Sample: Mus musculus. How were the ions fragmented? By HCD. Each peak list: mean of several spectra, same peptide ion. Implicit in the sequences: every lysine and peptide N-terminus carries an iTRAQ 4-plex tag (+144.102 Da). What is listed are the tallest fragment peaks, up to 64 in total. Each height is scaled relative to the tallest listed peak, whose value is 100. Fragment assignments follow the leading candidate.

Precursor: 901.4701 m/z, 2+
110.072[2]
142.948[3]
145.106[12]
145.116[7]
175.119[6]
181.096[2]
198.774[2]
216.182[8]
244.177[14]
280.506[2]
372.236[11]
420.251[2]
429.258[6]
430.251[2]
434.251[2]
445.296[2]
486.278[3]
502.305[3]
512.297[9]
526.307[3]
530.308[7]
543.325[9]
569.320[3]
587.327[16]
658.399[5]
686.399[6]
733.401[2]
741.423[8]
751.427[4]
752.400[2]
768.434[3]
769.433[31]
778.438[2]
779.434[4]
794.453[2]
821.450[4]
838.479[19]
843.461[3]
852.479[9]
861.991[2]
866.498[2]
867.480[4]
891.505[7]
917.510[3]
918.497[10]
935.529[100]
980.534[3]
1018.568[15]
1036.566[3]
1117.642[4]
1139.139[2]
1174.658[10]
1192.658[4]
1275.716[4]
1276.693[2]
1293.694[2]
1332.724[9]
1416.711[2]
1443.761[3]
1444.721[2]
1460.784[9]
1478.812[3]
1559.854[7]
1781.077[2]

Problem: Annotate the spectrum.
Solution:
y1 +R	175.12
y5	543.33
y7 +PT	741.42
y8 +P	838.48
y9 +P	935.53
b1 +V	244.18
b2 +Q	372.24
b3 +G	429.26
b4 +T	530.31
b5 +G	587.33
b6 +V	686.40
y8-NH3	821.45
y9-H2O	917.51
y9-NH3	918.50
y10-H3PO4	1018.57
y11-H3PO4	1117.64
y12-H3PO4	1174.66
y13-H3PO4	1275.72
y14-H3PO4	1332.72
y15-H3PO4	1460.78
b4-H2O	512.30
b5-H2O	569.32
b7-H3PO4	769.43
a1	216.18
a4	502.31
a6	658.40
p-H3PO4²⁺	852.48
whole tag	145.11

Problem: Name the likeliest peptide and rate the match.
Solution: VQGTGVT(+79.97)PPPTPLGTR (prob. 0.99)

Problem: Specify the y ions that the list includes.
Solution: y1, y5, y7, y8 and y9.